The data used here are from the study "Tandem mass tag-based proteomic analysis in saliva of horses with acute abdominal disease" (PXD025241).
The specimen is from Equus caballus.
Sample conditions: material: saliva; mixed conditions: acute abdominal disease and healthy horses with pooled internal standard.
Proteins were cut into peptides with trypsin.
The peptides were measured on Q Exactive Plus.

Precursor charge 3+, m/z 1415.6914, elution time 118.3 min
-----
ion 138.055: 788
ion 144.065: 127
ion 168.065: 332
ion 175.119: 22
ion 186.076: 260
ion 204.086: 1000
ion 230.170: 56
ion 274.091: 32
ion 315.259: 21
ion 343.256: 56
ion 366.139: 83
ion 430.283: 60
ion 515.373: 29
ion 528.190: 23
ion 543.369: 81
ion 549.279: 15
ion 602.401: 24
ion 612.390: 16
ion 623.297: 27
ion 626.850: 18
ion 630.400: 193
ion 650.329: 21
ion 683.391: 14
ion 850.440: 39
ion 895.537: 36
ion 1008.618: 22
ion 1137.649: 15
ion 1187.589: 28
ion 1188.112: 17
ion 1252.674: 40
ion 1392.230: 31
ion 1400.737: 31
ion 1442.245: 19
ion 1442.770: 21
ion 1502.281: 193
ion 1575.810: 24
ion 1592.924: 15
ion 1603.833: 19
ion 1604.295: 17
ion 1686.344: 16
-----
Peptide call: [TMT6plex]-LSLSPPAIEDLLLSSNASLTC[Carbamidomethyl]TLR carrying about 1445 Da of N-glycan of unsettled composition
Probability correct: 0.90
Precursor neutral mass: 4244.052 Da
Fragment annotation:
-----
ion 138.055: 788 "ox HexNAc fragment"
ion 144.065: 127 "ox HexNAc fragment"
ion 168.065: 332 "ox HexNAc-2H2O"
ion 175.119: 22 "y1"
ion 186.076: 260 "ox HexNAc-H2O"
ion 204.086: 1000 "ox HexNAc"
ion 230.170: 56 "cleaved tag"
ion 274.091: 32 "?"
ion 315.259: 21 "a1"
ion 343.256: 56 "b1"
ion 366.139: 83 "ox HexHexNAc"
ion 430.283: 60 "b2"
ion 515.373: 29 "a3"
ion 528.190: 23 "ox Hex2HexNAc"
ion 543.369: 81 "b3"
ion 549.279: 15 "y4"
ion 602.401: 24 "a4"
ion 612.390: 16 "b4-H2O"
ion 623.297: 27 "internal PPAIED"
ion 626.850: 18 "?"
ion 630.400: 193 "b4"
ion 650.329: 21 "y5"
ion 683.391: 14 "?"
ion 850.440: 39 "y7"
ion 895.537: 36 "b7"
ion 1008.618: 22 "b8"
ion 1137.649: 15 "?"
ion 1187.589: 28 "?"
ion 1188.112: 17 "?"
ion 1252.674: 40 "b10"
ion 1392.230: 31 "?"
ion 1400.737: 31 "?"
ion 1442.245: 19 "?"
ion 1442.770: 21 "?"
ion 1502.281: 193 "Y1²⁺"
ion 1575.810: 24 "?"
ion 1592.924: 15 "?"
ion 1603.833: 19 "Y2²⁺"
ion 1604.295: 17 "?"
ion 1686.344: 16 "?"
-----